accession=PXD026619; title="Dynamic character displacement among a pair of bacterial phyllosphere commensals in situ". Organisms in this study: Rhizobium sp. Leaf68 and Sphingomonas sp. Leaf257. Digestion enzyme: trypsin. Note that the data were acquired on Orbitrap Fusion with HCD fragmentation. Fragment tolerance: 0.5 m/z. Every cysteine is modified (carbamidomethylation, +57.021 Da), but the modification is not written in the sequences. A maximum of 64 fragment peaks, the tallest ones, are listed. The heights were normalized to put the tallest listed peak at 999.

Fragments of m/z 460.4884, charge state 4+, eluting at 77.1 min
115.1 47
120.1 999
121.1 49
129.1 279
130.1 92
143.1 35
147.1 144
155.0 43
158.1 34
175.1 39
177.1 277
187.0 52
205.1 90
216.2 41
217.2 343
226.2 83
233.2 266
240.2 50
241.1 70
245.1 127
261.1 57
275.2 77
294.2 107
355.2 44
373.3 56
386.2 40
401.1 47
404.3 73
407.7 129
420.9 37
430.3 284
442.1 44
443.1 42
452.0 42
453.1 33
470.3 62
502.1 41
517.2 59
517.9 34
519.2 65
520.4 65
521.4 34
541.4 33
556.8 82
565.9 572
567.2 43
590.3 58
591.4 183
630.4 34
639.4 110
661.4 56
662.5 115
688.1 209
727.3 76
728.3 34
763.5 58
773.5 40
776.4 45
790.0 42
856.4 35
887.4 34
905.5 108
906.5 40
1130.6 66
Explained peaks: y1 +K at 147.1; y2 +K at 275.2; y3 +E at 404.3; y4 +D at 519.2; y5 +A at 590.3; y6 +A at 661.4; y7 +D at 776.4; y8 +E at 905.5; y9++ +K at 517.2; y10 +P at 1130.6; y10++ at 565.9; y11++ +F at 639.4; y12++ +P at 688.1; y14++ +GF at 790.0; b2 +LF at 261.1; y1-H2O at 129.1; y8-H2O at 887.4; y10-H2O++ at 556.8; a2 at 233.2; imm F at 120.1; y8 iso1 at 906.5
Candidates, best first:
- LFGFPFPKEDAADEKK - 99%
PTMs: none
Elemental formula: C87H127N19O25
Share of listed intensity explained: 51%
Bonds covered: 13 of 15
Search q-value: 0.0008
Source protein: Large ribosomal subunit protein uL5 (rplE, A0A147HZW6)
Residues: 176-191